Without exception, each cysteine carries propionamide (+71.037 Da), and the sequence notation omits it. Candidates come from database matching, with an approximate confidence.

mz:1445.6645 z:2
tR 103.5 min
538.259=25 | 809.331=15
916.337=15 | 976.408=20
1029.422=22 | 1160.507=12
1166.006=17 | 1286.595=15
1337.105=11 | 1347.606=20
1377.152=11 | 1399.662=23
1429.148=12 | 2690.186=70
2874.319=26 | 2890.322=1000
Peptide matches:
#1 SLPEDDTSMAILSMLQDMNFINNYK: very likely, 90%
Formula: C124H196N30O43S3 | Precursor error: -3.1 ppm | Matched intensity: 91% | Bonds covered: 6 of 24 | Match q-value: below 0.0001 | From protein: cGMP-dependent 3',5'-cyclic phosphodiesterase (PDE2A, O00408) | Protein's organism: Homo sapiens | Observed mass: 2889.314 Da
Identified fragments:
ion	m/z
y4	538.259
y10	1286.595
y11	1399.662
y23	2690.186
b9	976.408
b11	1160.507
y23-NH3++	1337.105
b10-H2O	1029.422
precursor	2890.322

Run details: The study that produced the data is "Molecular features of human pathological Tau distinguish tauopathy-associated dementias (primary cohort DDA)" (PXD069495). The sample analysed here came from Homo sapiens. Sample conditions: material: cerebral cortex; clinical group: Alzheimer disease; extract: sarkosyl-insoluble fraction. The protease here was trypsin. The spectra were recorded on timsTOF Pro.